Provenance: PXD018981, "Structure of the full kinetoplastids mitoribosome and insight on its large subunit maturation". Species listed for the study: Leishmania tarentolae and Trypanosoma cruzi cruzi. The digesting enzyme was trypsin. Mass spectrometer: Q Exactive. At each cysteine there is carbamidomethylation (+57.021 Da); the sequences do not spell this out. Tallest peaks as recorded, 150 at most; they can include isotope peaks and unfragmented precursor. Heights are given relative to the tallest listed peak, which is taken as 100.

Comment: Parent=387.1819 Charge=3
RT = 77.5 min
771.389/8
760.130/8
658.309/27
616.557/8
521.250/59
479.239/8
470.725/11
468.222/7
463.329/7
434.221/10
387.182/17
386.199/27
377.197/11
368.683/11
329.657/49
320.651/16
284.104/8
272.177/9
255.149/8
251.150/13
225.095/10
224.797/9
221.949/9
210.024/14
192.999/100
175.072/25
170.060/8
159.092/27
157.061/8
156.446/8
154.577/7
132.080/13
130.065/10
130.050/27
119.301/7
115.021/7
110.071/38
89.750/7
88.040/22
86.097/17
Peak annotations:
  86.097 immonium L/I
  88.040 a1
  110.071 immonium H
  159.092 immonium W
  175.072 a2
  251.150 internal-LH
  320.651 y5-H2O²⁺
  329.657 y5²⁺
  377.197 y6-H2O²⁺
  387.182 p³⁺
  434.221 y3
  470.725 y7-NH3²⁺
  479.239 y7²⁺
  521.250 y4
  658.309 y5
  771.389 y6
Rank 1: DSWLHSVCR
Estimated probability: 99%
PTMs: only the fixed ones
Monoisotopic mass: 1158.5240 Da
Matched intensity: 52%
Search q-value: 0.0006
Neutral mass: 1158.524 Da
Order not shown by the fragments: D1-S2, V7-R9